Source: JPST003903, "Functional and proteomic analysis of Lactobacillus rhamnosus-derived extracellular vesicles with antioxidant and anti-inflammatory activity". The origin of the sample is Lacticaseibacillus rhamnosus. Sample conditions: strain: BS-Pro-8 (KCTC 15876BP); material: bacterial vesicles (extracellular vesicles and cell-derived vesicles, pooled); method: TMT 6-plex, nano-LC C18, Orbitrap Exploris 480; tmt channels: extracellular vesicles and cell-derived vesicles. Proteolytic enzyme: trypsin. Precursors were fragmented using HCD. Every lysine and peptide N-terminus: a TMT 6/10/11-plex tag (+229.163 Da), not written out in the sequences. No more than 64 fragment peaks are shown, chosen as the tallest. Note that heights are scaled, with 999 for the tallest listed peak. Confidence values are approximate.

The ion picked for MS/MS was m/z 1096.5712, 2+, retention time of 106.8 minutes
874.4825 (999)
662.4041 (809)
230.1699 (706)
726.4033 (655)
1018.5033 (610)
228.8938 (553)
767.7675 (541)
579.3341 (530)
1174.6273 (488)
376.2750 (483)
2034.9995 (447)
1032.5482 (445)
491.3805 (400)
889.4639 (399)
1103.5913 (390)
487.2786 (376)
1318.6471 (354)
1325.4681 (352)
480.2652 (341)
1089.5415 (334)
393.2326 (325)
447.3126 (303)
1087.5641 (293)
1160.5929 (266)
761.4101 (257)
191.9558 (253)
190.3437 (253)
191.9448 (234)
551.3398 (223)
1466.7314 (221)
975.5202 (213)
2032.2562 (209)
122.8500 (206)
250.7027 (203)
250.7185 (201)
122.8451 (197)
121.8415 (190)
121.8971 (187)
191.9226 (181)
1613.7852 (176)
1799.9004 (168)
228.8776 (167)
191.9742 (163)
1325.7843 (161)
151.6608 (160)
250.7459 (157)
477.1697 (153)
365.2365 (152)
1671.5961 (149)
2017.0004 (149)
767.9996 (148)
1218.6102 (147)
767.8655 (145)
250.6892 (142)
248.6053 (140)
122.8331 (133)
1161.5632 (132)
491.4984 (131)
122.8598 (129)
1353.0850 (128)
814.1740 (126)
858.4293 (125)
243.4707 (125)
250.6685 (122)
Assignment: YSVFYEAAGTPDSQAK 99%
Modified residues: only the fixed ones
Theoretical neutral mass: 2191.1203 Da
Precursor mass error: +3.4 ppm
From protein: Uncharacterized protein (BWR10_01085, A0A2A5L5M5)
Position in protein: 50-65
Observed mass: 2191.128 Da
Marked peaks:
376.28: y1
447.31: y2
662.40: y4
874.48: y6
975.52: y7
1032.55: y8
1103.59: y9
1174.63: y10
1466.73: y12
1613.79: y13
1799.90: y15
393.23: b1
480.27: b2
579.33: b3
726.40: b4
889.46: b5
1018.50: b6
1089.54: b7
1160.59: b8
1318.65: b10
365.24: a1
551.34: a3
1087.56: precursor-18^2
230.17: tag ion